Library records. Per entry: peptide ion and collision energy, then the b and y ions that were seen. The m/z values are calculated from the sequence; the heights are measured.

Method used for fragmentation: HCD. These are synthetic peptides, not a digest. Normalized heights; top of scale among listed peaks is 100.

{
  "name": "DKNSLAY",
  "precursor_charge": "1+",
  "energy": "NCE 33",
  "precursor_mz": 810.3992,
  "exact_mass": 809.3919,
  "mz": [244.129, 253.118, 358.172, 445.204, 558.288, 567.277, 629.325],
  "I": [71, 11, 100, 64, 82, 10, 58],
  "ann": ["b(2)", "y(2)", "b(3)", "b(4)", "b(5)", "y(5)", "b(6)"]
}

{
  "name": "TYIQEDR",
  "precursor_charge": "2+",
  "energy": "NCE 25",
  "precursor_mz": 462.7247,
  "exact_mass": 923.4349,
  "mz": [175.119, 265.118, 290.146, 330.669, 378.202, 412.201, 419.188, 547.247, 660.331, 823.394],
  "I": [3, 41, 4, 12, 4, 4, 10, 47, 100, 6],
  "ann": ["y(1)", "b(2)", "y(2)", "y(5)++", "b(3)", "y(6)++", "y(3)", "y(4)", "y(5)", "y(6)"]
}

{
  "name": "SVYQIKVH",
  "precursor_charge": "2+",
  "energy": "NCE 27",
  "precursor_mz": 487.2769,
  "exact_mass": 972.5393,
  "mz": [156.077, 187.108, 255.145, 350.171, 383.240, 394.227, 443.761, 496.324, 591.314, 624.383, 787.446, 818.477],
  "I": [25, 32, 9, 6, 21, 100, 8, 37, 6, 23, 77, 10],
  "ann": ["y(1)", "b(2)", "y(2)", "b(3)", "y(3)", "y(6)++", "y(7)++", "y(4)", "b(5)", "y(5)", "y(6)", "b(7)"]
}

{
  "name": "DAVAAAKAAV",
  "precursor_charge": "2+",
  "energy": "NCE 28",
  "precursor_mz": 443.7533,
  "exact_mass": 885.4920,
  "mz": [118.086, 187.071, 189.123, 286.140, 301.187, 350.721, 357.177, 388.255, 428.214, 459.293, 499.251, 530.330, 601.367, 698.383, 700.435, 769.420],
  "I": [9, 73, 3, 50, 2, 13, 12, 12, 4, 23, 2, 55, 100, 6, 11, 7],
  "ann": ["y(1)", "b(2)", "y(2)", "b(3)", "y(7)++", "y(8)++", "b(4)", "y(4)", "b(5)", "y(5)", "b(6)", "y(6)", "y(7)", "b(8)", "y(8)", "b(9)"]
}

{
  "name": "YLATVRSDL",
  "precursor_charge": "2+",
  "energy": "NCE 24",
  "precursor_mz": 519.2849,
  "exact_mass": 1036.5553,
  "mz": [277.155, 348.192, 437.753, 449.239, 453.738, 490.262, 589.330, 690.378, 761.415, 874.499],
  "I": [37, 7, 1, 2, 1, 4, 7, 21, 100, 8],
  "ann": ["b(2)", "b(3)", "y(8)++", "b(4)", "b(8)++", "y(4)", "y(5)", "y(6)", "y(7)", "y(8)"]
}

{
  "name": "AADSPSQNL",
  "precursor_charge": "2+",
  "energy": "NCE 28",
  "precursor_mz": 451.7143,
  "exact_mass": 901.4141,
  "mz": [132.102, 143.081, 246.145, 258.108, 345.140, 558.288, 657.284, 771.327],
  "I": [97, 100, 56, 46, 57, 64, 27, 36],
  "ann": ["y(1)", "b(2)", "y(2)", "b(3)", "b(4)", "y(5)", "b(7)", "b(8)"]
}

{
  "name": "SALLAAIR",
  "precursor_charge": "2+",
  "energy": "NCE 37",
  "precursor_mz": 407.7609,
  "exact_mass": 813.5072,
  "mz": [159.076, 175.119, 272.160, 288.203, 359.240, 430.277, 543.361, 656.445, 727.482],
  "I": [39, 50, 14, 7, 19, 100, 85, 35, 3],
  "ann": ["b(2)", "y(1)", "b(3)", "y(2)", "y(3)", "y(4)", "y(5)", "y(6)", "y(7)"]
}

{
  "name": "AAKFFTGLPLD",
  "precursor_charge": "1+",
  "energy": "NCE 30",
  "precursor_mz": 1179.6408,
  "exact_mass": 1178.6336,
  "mz": [271.176, 344.182, 418.245, 457.266, 565.313, 615.335, 666.361, 723.382, 836.466, 933.519, 1037.567, 1046.603],
  "I": [9, 46, 28, 5, 21, 5, 22, 20, 100, 6, 4, 5],
  "ann": ["b(3)", "y(3)", "b(4)", "y(4)", "b(5)", "y(6)", "b(6)", "b(7)", "b(8)", "b(9)", "y(9)", "b(10)"]
}

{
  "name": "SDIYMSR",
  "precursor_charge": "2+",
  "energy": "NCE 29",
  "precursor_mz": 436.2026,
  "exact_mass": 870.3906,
  "mz": [175.119, 203.066, 262.151, 316.150, 335.173, 393.191, 556.255, 669.339, 784.366],
  "I": [12, 18, 8, 6, 1, 38, 100, 35, 5],
  "ann": ["y(1)", "b(2)", "y(2)", "b(3)", "y(5)++", "y(3)", "y(4)", "y(5)", "y(6)"]
}

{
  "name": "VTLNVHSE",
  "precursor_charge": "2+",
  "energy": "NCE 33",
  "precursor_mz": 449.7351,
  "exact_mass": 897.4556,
  "mz": [148.060, 201.123, 235.092, 372.151, 428.250, 471.220, 585.263, 698.347, 799.394],
  "I": [5, 44, 4, 100, 8, 22, 49, 65, 55],
  "ann": ["y(1)", "b(2)", "y(2)", "y(3)", "b(4)", "y(4)", "y(5)", "y(6)", "y(7)"]
}

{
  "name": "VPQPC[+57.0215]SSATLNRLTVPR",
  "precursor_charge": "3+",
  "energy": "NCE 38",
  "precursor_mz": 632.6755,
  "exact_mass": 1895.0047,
  "mz": [175.119, 197.128, 272.172, 325.187, 371.240, 472.288, 535.327, 570.846, 585.372, 614.362, 657.878, 737.893, 786.420, 850.449, 898.975],
  "I": [5, 5, 7, 3, 2, 2, 3, 4, 3, 7, 14, 16, 100, 10, 4],
  "ann": ["y(1)", "b(2)", "y(2)", "b(3)", "y(3)", "y(4)", "y(9)++", "y(10)++", "y(5)", "y(11)++", "y(12)++", "y(13)++", "y(14)++", "y(15)++", "y(16)++"]
}

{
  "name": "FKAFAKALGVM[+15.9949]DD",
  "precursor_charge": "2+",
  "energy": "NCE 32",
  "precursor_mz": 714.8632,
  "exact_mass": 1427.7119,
  "mz": [134.045, 249.072, 276.171, 347.208, 396.107, 494.276, 495.176, 517.313, 552.197, 565.313, 590.831, 641.329, 648.344, 665.281, 693.408, 736.318, 764.445, 864.413, 877.529, 934.551, 935.450, 1033.619, 1082.519, 1153.556],
  "I": [11, 21, 100, 68, 85, 14, 7, 15, 12, 14, 7, 26, 15, 24, 14, 17, 12, 23, 23, 12, 28, 43, 39, 94],
  "ann": ["y(1)", "y(2)", "b(2)", "b(3)", "y(3)", "b(4)", "y(4)", "b(10)++", "y(5)", "b(5)", "b(11)++", "y(12)++", "b(12)++", "y(6)", "b(6)", "y(7)", "b(7)", "y(8)", "b(8)", "b(9)", "y(9)", "b(10)", "y(10)", "y(11)"]
}